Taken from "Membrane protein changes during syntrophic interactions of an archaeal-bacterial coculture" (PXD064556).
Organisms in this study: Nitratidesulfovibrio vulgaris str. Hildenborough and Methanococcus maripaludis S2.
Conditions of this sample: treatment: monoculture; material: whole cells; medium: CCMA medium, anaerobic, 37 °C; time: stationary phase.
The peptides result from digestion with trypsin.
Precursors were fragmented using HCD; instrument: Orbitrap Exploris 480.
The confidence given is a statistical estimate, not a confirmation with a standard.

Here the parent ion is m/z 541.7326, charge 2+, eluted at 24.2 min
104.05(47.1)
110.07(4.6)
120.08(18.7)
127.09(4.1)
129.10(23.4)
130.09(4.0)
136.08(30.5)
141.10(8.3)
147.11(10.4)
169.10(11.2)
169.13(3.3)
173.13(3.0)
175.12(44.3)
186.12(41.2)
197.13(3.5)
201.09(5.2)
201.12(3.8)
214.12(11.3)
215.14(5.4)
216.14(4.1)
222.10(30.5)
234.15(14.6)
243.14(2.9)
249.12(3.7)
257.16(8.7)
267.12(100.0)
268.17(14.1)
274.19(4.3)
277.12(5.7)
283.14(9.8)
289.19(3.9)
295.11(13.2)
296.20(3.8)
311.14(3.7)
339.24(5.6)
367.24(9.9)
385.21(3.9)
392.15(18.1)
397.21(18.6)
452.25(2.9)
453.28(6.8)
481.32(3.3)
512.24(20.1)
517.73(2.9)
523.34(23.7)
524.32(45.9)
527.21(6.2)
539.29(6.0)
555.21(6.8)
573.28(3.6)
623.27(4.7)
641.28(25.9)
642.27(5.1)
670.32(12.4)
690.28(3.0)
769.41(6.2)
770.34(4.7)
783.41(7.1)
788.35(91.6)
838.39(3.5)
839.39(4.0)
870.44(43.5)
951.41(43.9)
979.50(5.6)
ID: MYFEDYSK 0.99
Modified residues: none
Monoisotopic mass: 1081.4426 Da
Error: +7.4 ppm
Matched intensity: 55%
From protein: Arginase (MMP1585, Q6LWW9)
Position in protein: 1-8
Organism: Methanococcus maripaludis
Neutral mass: 1081.451 Da
Stretches of unproven order: none
Ion assignments:
ion	m/z
y1	147.11
y2	234.15
y3	397.21
y4	512.24
y5	641.28
y6	788.35
y7	951.41
b2	295.11
y1-H2O	129.10
y1-NH3	130.09
y2-H2O	216.14
y5-H2O	623.27
y6-H2O	770.34
a2	267.12
FE-CO internal	249.12
FE internal	277.12
YF-CO internal	283.14
YF internal	311.14
FED internal	392.15
YFED internal	555.21
Imm-M	104.05
Imm-F	120.08
Imm-Y	136.08
Probable second peptide in the scan: NVSIMSYAAK [z=2] - b2 214.12, y3 289.19, y4 452.25, y5 539.29, y6 670.32, y7 783.41, y8 870.44